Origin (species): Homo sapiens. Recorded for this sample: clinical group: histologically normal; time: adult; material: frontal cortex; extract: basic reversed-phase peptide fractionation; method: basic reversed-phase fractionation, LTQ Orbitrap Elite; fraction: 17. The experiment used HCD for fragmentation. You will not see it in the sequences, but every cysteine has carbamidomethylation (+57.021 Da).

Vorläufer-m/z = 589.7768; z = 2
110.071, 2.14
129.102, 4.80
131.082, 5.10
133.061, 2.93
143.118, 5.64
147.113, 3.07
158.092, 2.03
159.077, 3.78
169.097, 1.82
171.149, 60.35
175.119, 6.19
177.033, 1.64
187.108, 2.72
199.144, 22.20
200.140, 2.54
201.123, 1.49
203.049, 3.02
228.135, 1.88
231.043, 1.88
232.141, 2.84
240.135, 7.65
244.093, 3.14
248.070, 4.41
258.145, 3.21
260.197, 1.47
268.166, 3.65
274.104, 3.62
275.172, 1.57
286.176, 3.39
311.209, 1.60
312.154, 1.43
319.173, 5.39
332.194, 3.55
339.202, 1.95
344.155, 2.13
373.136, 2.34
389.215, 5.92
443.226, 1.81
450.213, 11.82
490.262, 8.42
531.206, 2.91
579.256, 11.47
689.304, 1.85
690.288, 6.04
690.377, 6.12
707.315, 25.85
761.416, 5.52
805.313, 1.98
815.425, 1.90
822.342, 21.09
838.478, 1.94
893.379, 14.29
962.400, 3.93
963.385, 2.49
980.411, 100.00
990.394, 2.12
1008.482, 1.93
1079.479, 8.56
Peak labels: y1 at 175.12 | y2 at 232.14 | y3 at 319.17 | y4 at 450.21 | y5 at 579.26 | y6 at 707.32 | y7 at 822.34 | y8 at 893.38 | y9 at 980.41 | y10 at 1079.48 | b2 at 199.14 | b3 at 286.18 | y1-NH3 at 158.09 | y6-H2O at 689.30 | y6-NH3 at 690.29 | y7-NH3 at 805.31 | y9-H2O at 962.40 | y9-NH3 at 963.39 | b3-H2O at 268.17 | b4-H2O at 339.20 | a2 at 171.15 | int SA-CO at 131.08 | int SA at 159.08 | int VS-H2O at 169.10 | int VS at 187.11 | int VSA-H2O at 240.14 | int DQ at 244.09 | int VSA at 258.15 | int SAD at 274.10 | int DQE at 373.14
First choice: VVSADQEMSGR (confidence 99%)
Formula: C46H79N15O19S; Calculated monoisotopic mass: 1177.5397 Da; Explained intensity: 80%; Protein match: Synaptopodin (SYNPO, Q8N3V7); Measured neutral mass: 1177.539 Da; Residues the ladder does not order: none